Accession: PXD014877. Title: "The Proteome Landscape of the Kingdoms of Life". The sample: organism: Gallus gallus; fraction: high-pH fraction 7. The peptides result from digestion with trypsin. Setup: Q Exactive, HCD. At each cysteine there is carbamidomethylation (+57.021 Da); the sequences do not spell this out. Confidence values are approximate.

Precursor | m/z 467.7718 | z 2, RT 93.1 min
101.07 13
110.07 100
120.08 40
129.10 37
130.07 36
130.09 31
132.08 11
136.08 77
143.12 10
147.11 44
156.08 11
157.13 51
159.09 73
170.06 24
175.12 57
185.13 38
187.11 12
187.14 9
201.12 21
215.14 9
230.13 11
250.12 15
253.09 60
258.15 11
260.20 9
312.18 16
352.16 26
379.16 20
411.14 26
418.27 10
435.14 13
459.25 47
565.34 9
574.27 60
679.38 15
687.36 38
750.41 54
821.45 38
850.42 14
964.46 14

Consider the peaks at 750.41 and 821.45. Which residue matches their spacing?
The peaks are 71.04 apart, matching alanine (A) with residue mass 71.04.

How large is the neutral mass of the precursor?
By the relation M = (m/z − 1.00728) × 2, M is 933.529 Da.

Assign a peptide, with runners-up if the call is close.
LAANFSALK - 99%

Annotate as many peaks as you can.
ion	m/z
imm(F)	120.08
y_1-H2O	129.10
y_1-NH3	130.09
y_1	147.11
a_2	157.13
b_2	185.13
y_4-NH3^2+	201.12
y_2	260.20
y_4	418.27
y_5	565.34
y_6	679.38
y_7	750.41
y_8	821.45

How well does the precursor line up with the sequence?
Against the calculated m/z of 467.7715, the error is +0.7 ppm.

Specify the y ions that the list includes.
y1, y2, y4, y5, y6, y7 and y8.

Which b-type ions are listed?
b2.